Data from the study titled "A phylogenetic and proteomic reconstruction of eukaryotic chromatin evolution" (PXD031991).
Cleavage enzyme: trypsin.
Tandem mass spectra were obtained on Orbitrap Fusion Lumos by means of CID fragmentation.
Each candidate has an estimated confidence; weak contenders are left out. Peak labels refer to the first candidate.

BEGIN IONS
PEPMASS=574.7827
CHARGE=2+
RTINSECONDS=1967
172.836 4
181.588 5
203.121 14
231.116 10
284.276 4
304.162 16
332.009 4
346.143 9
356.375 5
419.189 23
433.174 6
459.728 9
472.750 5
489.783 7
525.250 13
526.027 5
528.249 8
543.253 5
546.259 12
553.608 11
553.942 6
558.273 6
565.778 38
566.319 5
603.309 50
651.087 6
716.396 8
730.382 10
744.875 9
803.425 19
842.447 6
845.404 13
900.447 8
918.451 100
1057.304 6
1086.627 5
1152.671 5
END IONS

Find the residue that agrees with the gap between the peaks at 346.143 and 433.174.
Between the peaks lies a gap of 87.031, matching serine (S), for which the residue mass is 87.032.

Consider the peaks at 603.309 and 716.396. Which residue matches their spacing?
Gap: 113.087 | Match: leucine or isoleucine (L/I) | Residue mass: 113.084

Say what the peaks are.
304.162 is y2, 419.189 is y3, 603.309 is y4, 716.396 is y5, 803.425 is y6, 918.451 is y7, 459.728 is y7^2+, 525.250 is y8^2+, 231.116 is b2, 346.143 is b3, 433.174 is b4, 546.259 is b5, 730.382 is b6, 845.404 is b7, 900.447 is y7-H2O, 528.249 is b5-H2O, 203.121 is a2, 565.778 is parent-H2O^2+

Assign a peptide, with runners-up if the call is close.
#1 VMDSIK(prop)DER (prob. 90%)

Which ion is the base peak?
Identity of m/z 918.451: y7 - the last 7 residues (DSIKDER), charge 1+.

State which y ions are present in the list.
y2, y3, y4, y5, y6, y7 and y8.